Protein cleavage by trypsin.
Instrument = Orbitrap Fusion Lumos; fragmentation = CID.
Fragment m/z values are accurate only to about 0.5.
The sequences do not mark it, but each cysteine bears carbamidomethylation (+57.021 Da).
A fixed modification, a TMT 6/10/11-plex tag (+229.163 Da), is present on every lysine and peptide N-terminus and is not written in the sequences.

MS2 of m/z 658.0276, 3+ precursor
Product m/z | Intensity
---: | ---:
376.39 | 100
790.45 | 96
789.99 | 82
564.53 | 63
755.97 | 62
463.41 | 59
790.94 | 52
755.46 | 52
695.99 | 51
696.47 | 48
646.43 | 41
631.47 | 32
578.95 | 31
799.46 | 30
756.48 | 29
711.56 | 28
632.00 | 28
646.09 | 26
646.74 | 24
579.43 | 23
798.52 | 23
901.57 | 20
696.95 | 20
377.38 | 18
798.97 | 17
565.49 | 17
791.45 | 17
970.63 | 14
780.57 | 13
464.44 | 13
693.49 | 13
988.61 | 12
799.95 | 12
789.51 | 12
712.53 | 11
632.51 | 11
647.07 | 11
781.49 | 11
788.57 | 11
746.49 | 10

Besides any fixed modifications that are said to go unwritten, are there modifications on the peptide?
Modifications to report: none.

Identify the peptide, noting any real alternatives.
ETNTILSWSFTSK (very high, 99%)

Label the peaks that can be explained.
{"y1": 376.39, "y1 iso1": 377.38, "y2": 463.41, "y2 iso1": 464.44, "y3": 564.53, "y3 iso1": 565.49, "b8-H2O++": 578.95, "b9++": 631.47, "y4-H2O": 693.49, "b10-H2O++": 695.99, "y4": 711.56, "y4 iso1": 712.53, "b11-H2O++": 746.49, "b11++": 755.46, "y5-H2O": 780.57, "b5": 788.57, "b12-H2O++": 789.99, "y5": 798.52, "b12++": 798.97, "b6": 901.57, "b7-H2O": 970.63, "b7": 988.61}

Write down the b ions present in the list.
b5, b6, b7, b9, b11 and b12.